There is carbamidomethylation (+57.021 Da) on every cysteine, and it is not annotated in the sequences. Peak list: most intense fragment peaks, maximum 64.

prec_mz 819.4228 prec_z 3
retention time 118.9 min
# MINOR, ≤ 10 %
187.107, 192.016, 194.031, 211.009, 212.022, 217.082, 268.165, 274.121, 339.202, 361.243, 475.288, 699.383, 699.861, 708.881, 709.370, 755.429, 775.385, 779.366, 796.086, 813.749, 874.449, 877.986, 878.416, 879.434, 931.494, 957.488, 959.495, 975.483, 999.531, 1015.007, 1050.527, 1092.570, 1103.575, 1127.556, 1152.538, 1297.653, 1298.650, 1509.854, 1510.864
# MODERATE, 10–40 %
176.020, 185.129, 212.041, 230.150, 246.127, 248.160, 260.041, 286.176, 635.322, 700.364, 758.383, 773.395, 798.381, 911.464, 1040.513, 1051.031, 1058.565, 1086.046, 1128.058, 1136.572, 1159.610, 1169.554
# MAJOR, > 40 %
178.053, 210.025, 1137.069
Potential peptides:
* AITAADRPYVTKEELYCNLTK (confidence 99%)
Modifications: only the fixed ones; Error: +2.0 ppm; Intensity explained: 54%; Species: Drosophila melanogaster; Observed mass: 2455.247 Da
Peak labels: 248.16 y2 | 361.24 y3 | 475.29 y4 | 635.32 y5 | 798.38 y6 | 911.46 y7 | 1040.51 y8 | 1169.55 y9 | 1297.65 y10 | 879.43 y14^2+ | 957.49 y15^2+ | 1015.01 y16^2+ | 1050.53 y17^2+ | 1086.05 y18^2+ | 1136.57 y19^2+ | 185.13 b2 | 286.18 b3 | 699.38 b7 | 959.50 b9 | 1058.57 b10 | 1159.61 b11 | 708.88 b13^2+ | 773.40 b14^2+ | 230.15 y2-18 | 1152.54 y9-17 | 1127.56 y19-18^2+ | 1128.06 y19-17^2+ | 268.17 b3-18 | 339.20 b4-18 | 700.36 b13-17^2+ | 931.49 a9 | 813.75 precursor-17^3+ | 1051.03 y17^2+ 13C | 1137.07 y19^2+ 13C | 1298.65 y10 13C

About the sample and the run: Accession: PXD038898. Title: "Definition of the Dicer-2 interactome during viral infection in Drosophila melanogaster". Material from Drosophila melanogaster was analysed. The study maps in vivo protein partners of Dicer-2 in adult fruit flies by anti-GFP immunoprecipitation and mass spectrometry. Dicer-2 null flies complemented with wild-type, helicase-mutant or RNase III-mutant GFP::Dicer-2 were compared with control lines (wild-type and GFP-expressing) after mock (TRIS) or Drosophila C virus injection, in triplicate. Experimental condition: material: whole adult flies; extract: anti-GFP immunoprecipitate. The digesting enzyme was trypsin. Which instrument? Q Exactive.